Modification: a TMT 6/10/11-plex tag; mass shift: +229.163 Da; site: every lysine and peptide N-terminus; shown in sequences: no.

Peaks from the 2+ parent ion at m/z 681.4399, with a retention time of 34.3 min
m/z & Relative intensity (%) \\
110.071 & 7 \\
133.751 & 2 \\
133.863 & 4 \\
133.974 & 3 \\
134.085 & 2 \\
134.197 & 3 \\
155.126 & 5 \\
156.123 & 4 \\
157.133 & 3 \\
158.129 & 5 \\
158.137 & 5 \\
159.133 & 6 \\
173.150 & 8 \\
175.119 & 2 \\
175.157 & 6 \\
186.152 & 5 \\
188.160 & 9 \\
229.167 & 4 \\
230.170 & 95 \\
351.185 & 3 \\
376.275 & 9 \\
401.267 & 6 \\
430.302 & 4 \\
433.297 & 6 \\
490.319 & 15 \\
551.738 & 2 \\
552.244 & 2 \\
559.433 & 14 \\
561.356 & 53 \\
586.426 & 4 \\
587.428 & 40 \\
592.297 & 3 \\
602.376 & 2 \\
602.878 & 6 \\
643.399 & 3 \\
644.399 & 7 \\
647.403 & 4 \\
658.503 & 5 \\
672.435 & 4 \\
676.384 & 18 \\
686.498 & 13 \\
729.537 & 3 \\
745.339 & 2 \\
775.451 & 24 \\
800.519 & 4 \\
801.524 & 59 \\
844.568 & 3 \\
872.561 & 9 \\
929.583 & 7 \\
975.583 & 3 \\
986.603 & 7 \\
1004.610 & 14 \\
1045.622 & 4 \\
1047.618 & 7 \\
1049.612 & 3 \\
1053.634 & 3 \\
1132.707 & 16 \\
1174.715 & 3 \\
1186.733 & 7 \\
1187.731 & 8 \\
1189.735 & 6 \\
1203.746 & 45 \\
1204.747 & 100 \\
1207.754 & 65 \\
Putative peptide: KVDAGGK (99%)
Mods: only the fixed ones
Molecular formula: C52[13C]12H111N12[15N]3O16
Monoisotopic mass: 1360.8647 Da
Share of listed intensity explained: 47%
From protein: Large ribosomal subunit protein eL6 (RPL6, Q02878)
Position in protein: 20-26
Organism: Homo sapiens
Measured neutral mass: 1360.865 Da
Matched peaks:
230.170 whole tag
376.275 y1
433.297 y2
490.319 y3
559.433 a1
561.356 y4
587.428 b1
658.503 a2
672.435 p-H2O^2
676.384 y5
686.498 b2
775.451 y6
801.524 b3
844.568 a4
872.561 b4
929.583 b5
986.603 b6

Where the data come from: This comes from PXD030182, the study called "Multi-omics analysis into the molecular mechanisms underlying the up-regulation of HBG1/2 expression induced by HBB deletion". The sample was obtained from Homo sapiens. The study asks how homozygous knockout of HBB in the human erythroid progenitor cell line HUDEP2 leads to up-regulation of HBG1/2 (fetal globin). Wild-type and HBB-knockout cells (three biological replicates each) were compared by ATAC-seq, RNA-seq, TMT-labelled proteomics and TiO2-enriched phosphoproteomics. Experimental condition: strain: HUDEP2; material: cells; mixed conditions: wild type and HBB knockout. Proteolysis: trypsin. Measured on LTQ Orbitrap (HCD).